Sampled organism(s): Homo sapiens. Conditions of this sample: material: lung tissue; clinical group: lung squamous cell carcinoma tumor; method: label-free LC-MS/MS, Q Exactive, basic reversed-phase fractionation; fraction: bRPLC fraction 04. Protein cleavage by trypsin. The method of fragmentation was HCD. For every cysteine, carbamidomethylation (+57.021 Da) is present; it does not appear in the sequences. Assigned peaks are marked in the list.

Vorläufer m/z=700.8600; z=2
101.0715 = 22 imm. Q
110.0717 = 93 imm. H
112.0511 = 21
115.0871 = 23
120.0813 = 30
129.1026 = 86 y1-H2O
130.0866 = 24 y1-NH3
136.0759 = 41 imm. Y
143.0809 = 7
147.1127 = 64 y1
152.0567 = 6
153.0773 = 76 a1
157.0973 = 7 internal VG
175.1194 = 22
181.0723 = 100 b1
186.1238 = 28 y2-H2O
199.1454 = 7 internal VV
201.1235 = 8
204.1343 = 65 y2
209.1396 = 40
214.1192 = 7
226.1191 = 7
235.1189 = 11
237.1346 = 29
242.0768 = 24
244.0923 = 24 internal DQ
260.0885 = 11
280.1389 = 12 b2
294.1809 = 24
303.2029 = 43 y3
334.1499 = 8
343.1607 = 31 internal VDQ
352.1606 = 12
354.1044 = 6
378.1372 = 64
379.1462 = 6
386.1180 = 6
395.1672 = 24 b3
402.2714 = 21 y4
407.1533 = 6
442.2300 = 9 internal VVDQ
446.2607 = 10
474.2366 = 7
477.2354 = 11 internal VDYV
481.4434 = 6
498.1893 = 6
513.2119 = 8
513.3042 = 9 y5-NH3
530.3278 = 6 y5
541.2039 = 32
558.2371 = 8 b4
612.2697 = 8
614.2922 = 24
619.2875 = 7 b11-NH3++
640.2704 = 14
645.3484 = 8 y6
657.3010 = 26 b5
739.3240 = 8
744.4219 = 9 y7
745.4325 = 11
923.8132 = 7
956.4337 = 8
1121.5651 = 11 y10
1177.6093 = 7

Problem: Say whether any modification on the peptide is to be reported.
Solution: Yes. Modification list: carbamylation on the N-terminus.

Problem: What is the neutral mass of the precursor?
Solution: (m/z − 1.00728) × 2 = 1399.705 Da.

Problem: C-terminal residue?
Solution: Lysine, i.e. K.

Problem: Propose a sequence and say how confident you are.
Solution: {"[+43.0058]-HVDYVVDQVVGK": "99%"}

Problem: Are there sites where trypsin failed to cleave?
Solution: No missed cleavages.